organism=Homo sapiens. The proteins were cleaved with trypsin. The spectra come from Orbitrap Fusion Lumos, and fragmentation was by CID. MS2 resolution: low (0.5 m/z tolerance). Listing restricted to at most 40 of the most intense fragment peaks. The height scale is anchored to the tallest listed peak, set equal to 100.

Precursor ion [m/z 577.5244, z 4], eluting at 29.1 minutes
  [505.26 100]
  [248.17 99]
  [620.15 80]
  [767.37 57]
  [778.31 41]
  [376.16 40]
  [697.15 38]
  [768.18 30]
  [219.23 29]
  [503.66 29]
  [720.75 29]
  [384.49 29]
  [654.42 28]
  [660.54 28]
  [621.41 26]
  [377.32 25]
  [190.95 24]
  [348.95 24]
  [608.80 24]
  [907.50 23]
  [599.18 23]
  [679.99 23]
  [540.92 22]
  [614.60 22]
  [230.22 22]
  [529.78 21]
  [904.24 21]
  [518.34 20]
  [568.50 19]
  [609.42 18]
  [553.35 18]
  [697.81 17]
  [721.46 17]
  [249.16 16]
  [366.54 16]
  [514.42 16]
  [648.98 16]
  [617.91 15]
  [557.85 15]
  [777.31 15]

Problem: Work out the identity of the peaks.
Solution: y1 at 376.16, y2 at 505.26, y3 at 620.15, y4 at 767.37, y14+++ at 608.80, y15+++ at 654.42, y17+++ at 697.15, b6 at 599.18, b15+++ at 514.42, y4 M+1 at 768.18

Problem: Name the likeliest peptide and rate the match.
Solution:
#1 FAAGHDAEGSHSHVHFDEK(tmt) [very high]

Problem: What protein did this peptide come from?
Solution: Adipose-secreted signaling protein (ADISSP, Q9GZN8), residues 17 to 35.